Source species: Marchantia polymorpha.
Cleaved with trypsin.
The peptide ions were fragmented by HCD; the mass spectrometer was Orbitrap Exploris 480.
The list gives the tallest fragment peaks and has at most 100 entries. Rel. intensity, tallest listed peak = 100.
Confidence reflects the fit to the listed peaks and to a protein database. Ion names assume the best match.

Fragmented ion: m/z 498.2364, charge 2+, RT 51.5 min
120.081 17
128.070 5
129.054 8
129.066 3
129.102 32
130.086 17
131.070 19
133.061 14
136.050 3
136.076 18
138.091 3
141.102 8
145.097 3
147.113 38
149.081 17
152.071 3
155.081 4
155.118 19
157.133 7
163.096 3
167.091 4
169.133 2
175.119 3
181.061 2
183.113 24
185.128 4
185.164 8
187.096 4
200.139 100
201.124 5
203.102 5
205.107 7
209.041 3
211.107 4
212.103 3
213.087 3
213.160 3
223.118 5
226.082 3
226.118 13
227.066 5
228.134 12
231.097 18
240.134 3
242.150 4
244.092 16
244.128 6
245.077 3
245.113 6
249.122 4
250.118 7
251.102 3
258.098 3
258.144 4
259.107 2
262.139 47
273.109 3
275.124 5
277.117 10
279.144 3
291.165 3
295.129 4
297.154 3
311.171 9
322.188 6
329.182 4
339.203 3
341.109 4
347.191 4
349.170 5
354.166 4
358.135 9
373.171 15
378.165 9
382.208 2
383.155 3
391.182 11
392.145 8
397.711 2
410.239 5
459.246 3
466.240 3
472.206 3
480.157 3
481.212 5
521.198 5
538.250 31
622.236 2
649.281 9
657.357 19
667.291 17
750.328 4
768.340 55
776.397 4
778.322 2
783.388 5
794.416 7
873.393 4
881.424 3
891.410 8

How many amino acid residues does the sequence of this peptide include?
It contains 8 residues.

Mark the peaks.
{"200.139": "a2+", "768.340": "y6+", "262.139": "y2+", "147.113": "y1+", "129.102": "y1-H2O+", "538.250": "y4+", "231.097": "internal-TE", "130.086": "y1-NH3+", "667.291": "y5+", "120.081": "immonium F", "373.171": "y3-H2O+", "228.134": "b2+", "391.182": "y3+", "277.117": "internal-EF", "649.281": "y5-H2O+", "378.165": "internal-TEF", "311.171": "b3-H2O+", "392.145": "internal-FED", "245.113": "y2-NH3+", "244.128": "y2-H2O+", "203.102": "internal-TE-CO", "227.066": "internal-ED-H2O", "329.182": "b3+", "249.122": "internal-EF-CO", "750.328": "y6-H2O+", "211.107": "b2-NH3+", "881.424": "y7+", "213.087": "internal-TE-H2O", "245.077": "internal-ED", "259.107": "internal-EF-H2O"}

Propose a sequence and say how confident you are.
NLTEFEDK
P(correct): 99%

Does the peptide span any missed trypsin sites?
There are none.